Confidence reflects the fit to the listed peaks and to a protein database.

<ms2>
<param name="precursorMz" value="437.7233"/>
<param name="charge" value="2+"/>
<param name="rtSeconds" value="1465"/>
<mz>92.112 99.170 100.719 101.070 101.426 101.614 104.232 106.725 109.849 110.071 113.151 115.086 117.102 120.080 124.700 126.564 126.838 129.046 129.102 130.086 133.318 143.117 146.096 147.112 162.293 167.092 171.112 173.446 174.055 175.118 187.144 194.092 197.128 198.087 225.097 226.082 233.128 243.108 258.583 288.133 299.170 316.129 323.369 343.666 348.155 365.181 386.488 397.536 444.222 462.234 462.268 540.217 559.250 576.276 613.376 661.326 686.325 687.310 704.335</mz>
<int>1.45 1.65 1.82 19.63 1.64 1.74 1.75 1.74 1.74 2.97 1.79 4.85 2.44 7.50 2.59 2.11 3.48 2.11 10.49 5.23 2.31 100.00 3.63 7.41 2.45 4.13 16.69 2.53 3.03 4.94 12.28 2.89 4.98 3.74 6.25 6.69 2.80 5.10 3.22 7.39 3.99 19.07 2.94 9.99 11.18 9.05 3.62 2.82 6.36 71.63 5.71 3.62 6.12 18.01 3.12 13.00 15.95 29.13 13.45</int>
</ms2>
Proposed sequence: AVQNPW[Dioxidation]K 90%
Modifications: dioxidation on W6 | Elemental formula: C39H59N11O12 | Intensity explained: 68% | Bonds covered: 5 of 6 | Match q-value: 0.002 | Protein: Cytochrome-c oxidase (Fjoh_1641, A5FJE4) | Location: 538-544 | Protein's organism: Flavobacterium johnsoniae
Ions assigned:
101.070 imm(Q)
129.102 y1-H2O
130.086 y1-NH3
143.117 a2
147.112 y1
171.112 b2
243.108 int(QN)
288.133 int(PW[Dioxidation]-CO)
299.170 b3
316.129 int(PW[Dioxidation])
348.155 y2-NH3
365.181 y2
444.222 y3-H2O
462.234 y3
559.250 y4-NH3
576.276 y4
687.310 y5-NH3
704.335 y5

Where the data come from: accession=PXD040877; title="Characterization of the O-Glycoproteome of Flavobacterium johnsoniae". Sample organism: Flavobacterium johnsoniae UW101. Sample conditions: strain: UW101; extract: SDS-PAGE gel bands, trypsin digest. Digestion: trypsin. Measured on Orbitrap Fusion Lumos.